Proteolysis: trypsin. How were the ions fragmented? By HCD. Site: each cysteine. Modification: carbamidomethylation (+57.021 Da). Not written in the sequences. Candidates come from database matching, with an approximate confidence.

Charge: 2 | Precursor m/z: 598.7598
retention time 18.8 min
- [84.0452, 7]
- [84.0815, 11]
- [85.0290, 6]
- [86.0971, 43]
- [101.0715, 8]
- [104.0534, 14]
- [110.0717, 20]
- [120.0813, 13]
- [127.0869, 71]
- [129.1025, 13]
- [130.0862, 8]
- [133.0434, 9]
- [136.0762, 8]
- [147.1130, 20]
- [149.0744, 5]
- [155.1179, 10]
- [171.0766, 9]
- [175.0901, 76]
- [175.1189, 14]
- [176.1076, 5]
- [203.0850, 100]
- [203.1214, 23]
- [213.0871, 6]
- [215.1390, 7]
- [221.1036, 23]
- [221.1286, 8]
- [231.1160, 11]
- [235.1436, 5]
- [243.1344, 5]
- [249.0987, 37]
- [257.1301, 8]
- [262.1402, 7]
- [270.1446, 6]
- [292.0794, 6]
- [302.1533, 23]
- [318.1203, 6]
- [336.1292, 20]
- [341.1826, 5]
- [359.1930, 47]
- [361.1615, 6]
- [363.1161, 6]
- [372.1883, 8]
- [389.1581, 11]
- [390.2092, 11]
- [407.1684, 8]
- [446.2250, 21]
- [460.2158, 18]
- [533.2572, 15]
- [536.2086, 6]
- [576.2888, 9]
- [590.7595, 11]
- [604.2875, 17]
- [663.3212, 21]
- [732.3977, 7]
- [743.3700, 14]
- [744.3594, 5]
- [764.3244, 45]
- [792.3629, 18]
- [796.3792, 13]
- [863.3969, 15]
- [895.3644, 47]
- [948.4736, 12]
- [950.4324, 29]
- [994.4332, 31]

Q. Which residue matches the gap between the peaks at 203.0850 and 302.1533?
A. Delta = 99.0683; match: valine (V) (residue mass 99.0684).

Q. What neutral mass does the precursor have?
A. 1195.505 Da, found by subtracting 1.00728 from the m/z and multiplying the difference by 2.

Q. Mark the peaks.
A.
84.0815 imm K-NH3
104.0534 imm M
129.1025 y1-H2O
130.0862 y1-NH3
133.0434 imm C(cam)
147.1130 y1
175.0901 a2
203.0850 b2
203.1214 internal MV-CO
213.0871 internal PD
231.1160 internal MV
262.1402 y2
292.0794 internal MC
302.1533 b3
341.1826 y3-H2O
359.1930 y3
363.1161 internal MCA
446.2250 y4
533.2572 y5
764.3244 y7
895.3644 y8
994.4332 y9

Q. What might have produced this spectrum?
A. AMVMCASSPDK
Estimated confidence: secure, 99%
Other contenders: none in contention

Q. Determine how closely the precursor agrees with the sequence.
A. Theoretical m/z 598.7591; mass error +1.2 ppm.

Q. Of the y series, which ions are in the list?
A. y1, y2, y3, y4, y5, y7, y8 and y9.